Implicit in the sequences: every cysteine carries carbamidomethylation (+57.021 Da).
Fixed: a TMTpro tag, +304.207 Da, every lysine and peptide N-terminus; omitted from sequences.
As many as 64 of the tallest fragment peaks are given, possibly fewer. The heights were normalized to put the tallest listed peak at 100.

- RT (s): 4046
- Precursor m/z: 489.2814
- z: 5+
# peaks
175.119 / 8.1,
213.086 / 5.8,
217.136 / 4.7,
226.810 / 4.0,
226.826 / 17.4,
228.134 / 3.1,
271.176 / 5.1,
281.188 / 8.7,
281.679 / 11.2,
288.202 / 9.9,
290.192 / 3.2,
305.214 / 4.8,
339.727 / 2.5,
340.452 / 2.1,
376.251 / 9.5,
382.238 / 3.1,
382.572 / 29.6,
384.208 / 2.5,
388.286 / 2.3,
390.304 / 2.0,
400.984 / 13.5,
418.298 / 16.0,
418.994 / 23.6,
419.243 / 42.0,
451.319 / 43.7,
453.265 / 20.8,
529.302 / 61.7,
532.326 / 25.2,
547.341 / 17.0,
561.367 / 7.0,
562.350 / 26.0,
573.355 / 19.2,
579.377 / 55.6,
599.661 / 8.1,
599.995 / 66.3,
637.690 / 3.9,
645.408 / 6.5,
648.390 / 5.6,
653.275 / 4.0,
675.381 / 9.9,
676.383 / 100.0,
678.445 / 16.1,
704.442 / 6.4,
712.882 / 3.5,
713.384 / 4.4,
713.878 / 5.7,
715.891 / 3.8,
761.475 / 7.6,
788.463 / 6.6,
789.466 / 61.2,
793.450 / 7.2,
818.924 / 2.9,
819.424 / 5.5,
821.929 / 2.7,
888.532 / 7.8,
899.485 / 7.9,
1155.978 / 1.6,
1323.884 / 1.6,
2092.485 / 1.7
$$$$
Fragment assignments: 175.119 -> y1 | 288.202 -> y2 | 419.243 -> y3 | 532.326 -> y4 | 645.408 -> y5 | 573.355 -> b4(2+) | 382.572 -> b4(3+) | 453.265 -> b6(3+) | 793.450 -> b8(2+) | 529.302 -> b8(3+) | 899.485 -> b10(2+) | 599.995 -> b10(3+) | 637.690 -> b11(3+) | 675.381 -> b12(3+) | 271.176 -> y2-17 | 653.275 -> internal PDLDPD | 305.214 -> intact tag
Interpretation: HRKDPDLDPDLLMLR - 0.99
Elemental formula: C95[13C]14H182N26[15N]4O30S
Mass error: -0.2 ppm
Share of listed intensity explained: 38%
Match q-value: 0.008
Protein match: Uncharacterized protein (Bd0857, Q6MPJ6)
Species: Bdellovibrio bacteriovorus

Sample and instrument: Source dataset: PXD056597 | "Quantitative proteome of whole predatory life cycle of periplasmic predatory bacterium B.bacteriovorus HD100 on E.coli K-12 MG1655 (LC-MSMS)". The sample was taken from Bdellovibrio bacteriovorus HD100. Sample details: strain: HD100 and K-12 MG1655; material: cell pellet; genotype: wild type; medium: Ca/HEPES buffer. Enzyme: trypsin. The instrument in this experiment was Orbitrap Fusion Lumos.